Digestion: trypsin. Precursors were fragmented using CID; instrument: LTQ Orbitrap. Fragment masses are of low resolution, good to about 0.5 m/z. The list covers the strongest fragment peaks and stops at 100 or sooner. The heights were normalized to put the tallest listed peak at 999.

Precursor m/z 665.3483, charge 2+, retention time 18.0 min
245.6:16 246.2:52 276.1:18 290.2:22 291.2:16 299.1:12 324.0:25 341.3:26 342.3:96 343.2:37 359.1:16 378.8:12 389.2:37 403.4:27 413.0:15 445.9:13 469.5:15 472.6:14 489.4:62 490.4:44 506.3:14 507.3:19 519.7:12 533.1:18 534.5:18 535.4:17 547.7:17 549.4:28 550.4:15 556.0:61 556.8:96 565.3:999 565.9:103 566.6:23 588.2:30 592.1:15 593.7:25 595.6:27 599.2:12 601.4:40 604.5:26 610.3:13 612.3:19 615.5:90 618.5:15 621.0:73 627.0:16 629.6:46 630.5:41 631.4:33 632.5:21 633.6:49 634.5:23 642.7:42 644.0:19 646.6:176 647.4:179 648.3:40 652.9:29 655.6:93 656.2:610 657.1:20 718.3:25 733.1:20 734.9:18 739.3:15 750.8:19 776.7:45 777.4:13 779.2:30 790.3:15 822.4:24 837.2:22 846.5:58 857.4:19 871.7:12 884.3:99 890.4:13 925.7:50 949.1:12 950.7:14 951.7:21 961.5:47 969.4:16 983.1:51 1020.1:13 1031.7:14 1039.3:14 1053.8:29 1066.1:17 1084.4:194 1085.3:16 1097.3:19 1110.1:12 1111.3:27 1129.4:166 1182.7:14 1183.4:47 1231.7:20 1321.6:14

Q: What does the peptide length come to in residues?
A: 12 residues long.

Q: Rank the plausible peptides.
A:
#1 VTPADKVEEDVK (prob. 99%)

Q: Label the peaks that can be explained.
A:
565.3: y10^2
656.2: precursor-H2O^2
1084.4: b10
1129.4: y10
846.5: y7
246.2: y2
961.5: y8
601.4: y5-H2O
341.3: a4
718.3: y6
822.4: b8-H2O
1085.3: b10 isotope